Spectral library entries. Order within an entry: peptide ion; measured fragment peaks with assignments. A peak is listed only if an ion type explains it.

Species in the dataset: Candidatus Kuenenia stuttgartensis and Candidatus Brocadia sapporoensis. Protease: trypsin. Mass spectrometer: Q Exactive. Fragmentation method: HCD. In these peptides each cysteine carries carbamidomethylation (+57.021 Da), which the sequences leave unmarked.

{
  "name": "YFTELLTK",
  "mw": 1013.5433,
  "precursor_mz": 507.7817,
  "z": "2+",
  "data": [
  {"mz": 74.061, "intensity": 0.06, "ion": "imm(T)"},
  {"mz": 84.045, "intensity": 0.10, "ion": "imm(E-H2O)"},
  {"mz": 84.082, "intensity": 0.23, "ion": "imm(K-NH3)"},
  {"mz": 86.097, "intensity": 1.00, "ion": "imm(L/I)"},
  {"mz": 102.056, "intensity": 0.10, "ion": "imm(E)"},
  {"mz": 120.082, "intensity": 0.48, "ion": "imm(F)"},
  {"mz": 129.103, "intensity": 0.30, "ion": "y1-H2O"},
  {"mz": 130.087, "intensity": 0.09, "ion": "y1-NH3"},
  {"mz": 136.076, "intensity": 0.76, "ion": "imm(Y)"},
  {"mz": 147.113, "intensity": 0.13, "ion": "y1"},
  {"mz": 187.145, "intensity": 0.05, "ion": "internal LT-CO"},
  {"mz": 197.130, "intensity": 0.03, "ion": "internal LT-H2O"},
  {"mz": 215.140, "intensity": 0.04, "ion": "internal LT"},
  {"mz": 231.098, "intensity": 0.06, "ion": "internal TE"},
  {"mz": 248.161, "intensity": 0.06, "ion": "y2"},
  {"mz": 283.145, "intensity": 0.15, "ion": "a2"},
  {"mz": 344.184, "intensity": 0.06, "ion": "internal TEL"},
  {"mz": 361.245, "intensity": 0.03, "ion": "y3"},
  {"mz": 704.425, "intensity": 0.05, "ion": "y6"},
  {"mz": 851.486, "intensity": 0.02, "ion": "y7"}
]
}
ID confidence: 0.98

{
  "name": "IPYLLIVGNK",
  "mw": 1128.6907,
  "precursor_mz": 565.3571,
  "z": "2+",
  "data": [
  {"mz": 84.082, "intensity": 0.19, "ion": "imm(K-NH3)"},
  {"mz": 86.097, "intensity": 1.00, "ion": "imm(L/I)"},
  {"mz": 87.056, "intensity": 0.04, "ion": "imm(N)"},
  {"mz": 129.103, "intensity": 0.29, "ion": "y1-H2O"},
  {"mz": 130.087, "intensity": 0.07, "ion": "y1-NH3"},
  {"mz": 136.076, "intensity": 0.19, "ion": "imm(Y)"},
  {"mz": 147.113, "intensity": 0.09, "ion": "y1"},
  {"mz": 183.150, "intensity": 0.06, "ion": "a2"},
  {"mz": 211.146, "intensity": 0.05, "ion": "b2"},
  {"mz": 261.157, "intensity": 0.03, "ion": "y2"},
  {"mz": 318.180, "intensity": 0.06, "ion": "y3"},
  {"mz": 374.210, "intensity": 0.07, "ion": "b3"},
  {"mz": 417.248, "intensity": 0.05, "ion": "y4"},
  {"mz": 487.298, "intensity": 0.03, "ion": "b4"},
  {"mz": 530.332, "intensity": 0.05, "ion": "y5"},
  {"mz": 643.418, "intensity": 0.05, "ion": "y6"},
  {"mz": 756.499, "intensity": 0.08, "ion": "y7"},
  {"mz": 919.565, "intensity": 0.04, "ion": "y8"}
]
}
ID confidence: 0.99